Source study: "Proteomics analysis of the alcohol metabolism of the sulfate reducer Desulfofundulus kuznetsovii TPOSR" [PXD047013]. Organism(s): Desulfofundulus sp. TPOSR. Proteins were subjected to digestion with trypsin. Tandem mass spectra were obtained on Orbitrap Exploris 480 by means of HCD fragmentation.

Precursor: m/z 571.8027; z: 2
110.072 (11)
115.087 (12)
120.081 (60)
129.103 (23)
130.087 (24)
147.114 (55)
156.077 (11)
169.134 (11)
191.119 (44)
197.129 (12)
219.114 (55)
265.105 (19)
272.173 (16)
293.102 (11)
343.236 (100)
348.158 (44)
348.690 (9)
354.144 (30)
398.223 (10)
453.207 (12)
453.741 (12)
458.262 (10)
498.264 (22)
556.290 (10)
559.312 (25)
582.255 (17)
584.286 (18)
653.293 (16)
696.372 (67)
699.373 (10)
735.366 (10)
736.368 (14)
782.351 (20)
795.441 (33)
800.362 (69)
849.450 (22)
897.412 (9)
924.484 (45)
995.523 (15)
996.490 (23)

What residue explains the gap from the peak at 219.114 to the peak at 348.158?
It works out to 129.044, which fits glutamate (E) (residue mass 129.043).

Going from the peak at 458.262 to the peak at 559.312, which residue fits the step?
With a residue mass of 101.048, threonine (T) matches the gap of 101.050.

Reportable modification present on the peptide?
No, nothing to report.

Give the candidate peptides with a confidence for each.
1. FAEVHTDPVK [fairly high]

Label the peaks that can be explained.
[(110.07, "Imm-H"), (120.08, "Imm-F"), (129.10, "y1-H2O"), (130.09, "y1-NH3"), (147.11, "y1"), (169.13, "int. PV-CO"), (191.12, "a2"), (197.13, "int. PV"), (219.11, "b2"), (343.24, "y3"), (348.16, "b3"), (348.69, "y6++"), (354.14, "int. HTD"), (398.22, "y7++"), (453.74, "y8-H2O++"), (458.26, "y4"), (498.26, "y9++"), (556.29, "a5"), (559.31, "y5"), (584.29, "b5"), (696.37, "y6"), (782.35, "b7-H2O"), (795.44, "y7"), (800.36, "b7"), (897.41, "b8"), (924.48, "y8"), (995.52, "y9"), (996.49, "b9")]

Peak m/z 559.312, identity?
The ion observed at m/z 559.312 is y5. It represents the last 5 residues (TDPVK), charge 1+.

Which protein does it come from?
[methyl-Co(III) methanol-specific corrinoid protein]:coenzyme M methyltransferase (SAMN02745219_02139, A0A1M6HX35, Desulfofundulus thermosubterraneus), residues 42 to 51.

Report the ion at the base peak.
The m/z 343.236 peak is y3, meaning the last 3 residues (PVK), charge 1+.

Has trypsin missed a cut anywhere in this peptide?
No missed cleavages.